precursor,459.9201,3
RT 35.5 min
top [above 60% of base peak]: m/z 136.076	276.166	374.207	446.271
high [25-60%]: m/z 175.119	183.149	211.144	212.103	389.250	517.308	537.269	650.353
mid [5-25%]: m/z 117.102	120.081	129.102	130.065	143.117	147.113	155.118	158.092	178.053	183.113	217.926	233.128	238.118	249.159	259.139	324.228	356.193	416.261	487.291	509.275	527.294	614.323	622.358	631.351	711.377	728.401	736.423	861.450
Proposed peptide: IPLYYPNAGLTR
P(correct): 90%
Elemental formula: C65H100N16O17 | Monoisotopic mass: 1376.7452 Da | Precursor error: -4.9 ppm | Intensity explained: 78% | Bonds covered: 10 of 11 | Protein's organism: Homo sapiens
Ions assigned:
136.076	imm(Y)
158.092	y1-NH3
175.119	y1
183.149	a2
211.144	b2
212.103	int(PN)
259.139	y2-NH3
276.166	y2
324.228	b3
356.193	y7-NH3 2+
374.207	int(PLY)
389.250	y3
446.271	y4
487.291	b4
517.308	y5
537.269	int(PLYY)
614.323	y6-NH3
622.358	a5
631.351	y6
650.353	b5
711.377	y7-NH3
728.401	y7
861.450	b7

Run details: The origin of the sample is Homo sapiens. Proteolytic enzyme: trypsin. Measurements were performed with Q Exactive as the instrument.